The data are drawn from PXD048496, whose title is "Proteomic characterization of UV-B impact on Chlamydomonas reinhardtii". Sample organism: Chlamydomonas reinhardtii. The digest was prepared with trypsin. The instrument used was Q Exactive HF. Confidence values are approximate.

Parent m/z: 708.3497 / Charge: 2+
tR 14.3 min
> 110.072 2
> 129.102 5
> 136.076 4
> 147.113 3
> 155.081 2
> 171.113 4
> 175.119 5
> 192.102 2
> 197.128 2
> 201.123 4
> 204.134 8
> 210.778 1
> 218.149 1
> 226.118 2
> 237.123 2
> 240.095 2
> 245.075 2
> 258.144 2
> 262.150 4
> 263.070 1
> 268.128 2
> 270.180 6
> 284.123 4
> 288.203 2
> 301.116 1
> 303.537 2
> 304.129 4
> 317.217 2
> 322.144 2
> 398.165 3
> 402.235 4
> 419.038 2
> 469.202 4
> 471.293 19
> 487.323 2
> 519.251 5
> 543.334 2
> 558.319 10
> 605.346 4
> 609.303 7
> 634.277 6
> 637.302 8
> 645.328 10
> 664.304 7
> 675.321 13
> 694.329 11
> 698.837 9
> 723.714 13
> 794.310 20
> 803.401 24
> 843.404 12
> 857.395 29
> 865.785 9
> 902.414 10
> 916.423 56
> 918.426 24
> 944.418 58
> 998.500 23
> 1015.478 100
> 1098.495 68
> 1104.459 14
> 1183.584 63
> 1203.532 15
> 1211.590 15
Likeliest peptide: AVVMPDSASSAQPR
Confidence in the match: secure, 99%
Modified residues: none
Formula: C58H98N18O21S
Calculated monoisotopic mass: 1414.6875 Da
Error: -1.8 ppm
Intensity explained: 23%
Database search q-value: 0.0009
Source protein: RNA helicase (CHLRE_06g291150v5, A0A2K3DQE6)
Protein's organism: Chlamydomonas reinhardtii
Order taken from the database: A1-V2, S7-A8, S9-P13
Fragment assignments: 175.119 [y(1)]; 645.328 [y(6)]; 803.401 [y(8)]; 918.426 [y(9)]; 1015.478 [y(10)]; 171.113 [b(2)]; 270.180 [b(3)]